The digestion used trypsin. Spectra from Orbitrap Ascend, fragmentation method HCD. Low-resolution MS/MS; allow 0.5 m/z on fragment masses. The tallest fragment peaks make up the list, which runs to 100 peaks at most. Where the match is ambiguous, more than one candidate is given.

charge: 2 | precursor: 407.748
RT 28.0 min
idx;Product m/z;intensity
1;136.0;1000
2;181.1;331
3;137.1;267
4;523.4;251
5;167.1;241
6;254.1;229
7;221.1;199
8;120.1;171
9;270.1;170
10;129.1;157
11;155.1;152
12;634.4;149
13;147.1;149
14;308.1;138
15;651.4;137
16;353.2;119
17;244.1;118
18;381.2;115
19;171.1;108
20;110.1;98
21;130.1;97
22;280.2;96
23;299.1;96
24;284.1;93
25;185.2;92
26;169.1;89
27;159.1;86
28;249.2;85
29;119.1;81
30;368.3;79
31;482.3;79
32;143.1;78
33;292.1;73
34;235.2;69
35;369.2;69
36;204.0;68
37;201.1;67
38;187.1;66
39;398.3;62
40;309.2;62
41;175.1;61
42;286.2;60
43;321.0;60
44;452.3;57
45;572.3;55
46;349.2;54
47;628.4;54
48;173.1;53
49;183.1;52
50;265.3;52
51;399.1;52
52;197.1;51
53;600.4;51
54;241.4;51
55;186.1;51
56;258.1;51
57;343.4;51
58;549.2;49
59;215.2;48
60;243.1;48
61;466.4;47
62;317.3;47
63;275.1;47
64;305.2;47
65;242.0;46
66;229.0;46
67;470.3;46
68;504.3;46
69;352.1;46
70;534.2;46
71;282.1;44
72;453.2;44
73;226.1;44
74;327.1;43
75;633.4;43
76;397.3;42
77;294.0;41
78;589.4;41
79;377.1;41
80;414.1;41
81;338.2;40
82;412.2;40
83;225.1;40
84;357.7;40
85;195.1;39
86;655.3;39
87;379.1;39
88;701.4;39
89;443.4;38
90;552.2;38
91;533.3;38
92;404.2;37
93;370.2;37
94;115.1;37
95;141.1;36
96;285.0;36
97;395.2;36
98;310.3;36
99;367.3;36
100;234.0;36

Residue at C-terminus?
K, lysine.

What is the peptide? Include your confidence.
YQGLVVK[+8.0142] [99%]

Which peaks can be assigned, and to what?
{"y1+": 155.1, "y2+": 254.1, "b2-NH3+": 275.1, "b2+": 292.1, "b3+": 349.2, "y3+": 353.2, "y4+": 466.4, "y5+": 523.4, "y6-NH3+": 634.4, "y6+": 651.4}